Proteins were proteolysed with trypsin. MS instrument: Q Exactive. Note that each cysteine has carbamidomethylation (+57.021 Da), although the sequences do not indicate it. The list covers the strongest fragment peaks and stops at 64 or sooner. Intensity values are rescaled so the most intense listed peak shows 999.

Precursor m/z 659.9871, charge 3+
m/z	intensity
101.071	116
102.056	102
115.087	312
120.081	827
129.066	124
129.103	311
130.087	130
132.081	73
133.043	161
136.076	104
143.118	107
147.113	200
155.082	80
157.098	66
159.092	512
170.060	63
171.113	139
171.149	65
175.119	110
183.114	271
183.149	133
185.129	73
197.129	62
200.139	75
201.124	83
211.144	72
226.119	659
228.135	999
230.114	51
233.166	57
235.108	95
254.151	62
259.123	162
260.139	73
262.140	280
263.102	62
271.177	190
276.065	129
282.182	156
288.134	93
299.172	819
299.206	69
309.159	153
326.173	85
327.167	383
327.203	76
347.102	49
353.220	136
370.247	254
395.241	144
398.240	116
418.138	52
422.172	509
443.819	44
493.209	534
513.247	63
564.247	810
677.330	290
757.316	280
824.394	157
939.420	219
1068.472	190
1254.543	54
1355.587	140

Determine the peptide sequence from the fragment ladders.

The precursor ion (m/z 659.9871, charge 3+) has a neutral mass of 1976.939 Da.

y ions, from the C-terminus, starting at water plus a proton (19.018):
y1 147.113: +128.095 = K
y2 262.140: +115.027 = D
y3 422.172: +160.032 = C(+57.02)
y4 493.209: +71.037 = A
y5 564.247: +71.038 = A
y6 677.330: +113.083 = L/I
y7 824.394: +147.064 = F
y8 939.420: +115.026 = D
y9 1068.472: +129.052 = E
y10 1254.543: +186.071 = W
y11 1355.587: +101.044 = T
From the last y ion to the whole peptide (MH+): 622.36 = an unresolved gap

Starting from a proton (1.007), the b series reads from the N-terminus:
b(n) 129.066: +128.059 = a gap that could be Q, or A + G
b(n) 228.135: +99.069 = V
b(n) 299.172: +71.037 = A
b(n) 398.240: +99.068 = V

Across the two ladders, b 398.240 to the complement of y 1355.587: 225.13 = a gap that could be P + Q

So far the sequence reads <gap 128.059>VAV<gap 225.13>TWEDFLAACDK, with masses in place of the unread parts. Leu and Ile weigh the same, so both are written L.

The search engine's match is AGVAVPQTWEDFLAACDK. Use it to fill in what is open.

The gap of 128.059 is AG, calculated 128.059.
The gap of 225.13 is PQ, calculated 225.111.
Calculated mass 1976.930 Da; observed 1976.939 Da.

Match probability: 99%
Ions assigned: 101.07 is a2, 102.06 is imm E, 120.08 is imm F, 129.07 is b2, 129.10 is y1-H2O, 130.09 is y1-NH3, 133.04 is imm C(cam), 143.12 is int(VA-CO), 147.11 is y1, 157.10 is int(GV), 159.09 is imm W, 171.11 is int(VA), 185.13 is int(LA), 197.13 is int(VP), 200.14 is a3, 226.12 is int(PQ), 228.14 is b3, 230.11 is int(QT), 235.11 is int(DF-CO), 260.14 is int(TW-CO), 262.14 is y2, 263.10 is int(DF), 271.18 is a4, 276.07 is int(CD), 288.13 is int(TW), 299.17 is b4, 309.16 is int(PQT-H2O), 327.17 is int(PQT), 327.20 is int(GVAV), 347.10 is int(ACD), 370.25 is a5, 398.24 is b5, 418.14 is int(AACD), 422.17 is y3, 493.21 is y4, 513.25 is int(PQTW), 564.25 is y5, 677.33 is y6, 757.32 is int(PQTWED), 824.39 is y7, 939.42 is y8, 1068.47 is y9, 1254.54 is y10, 1355.59 is y11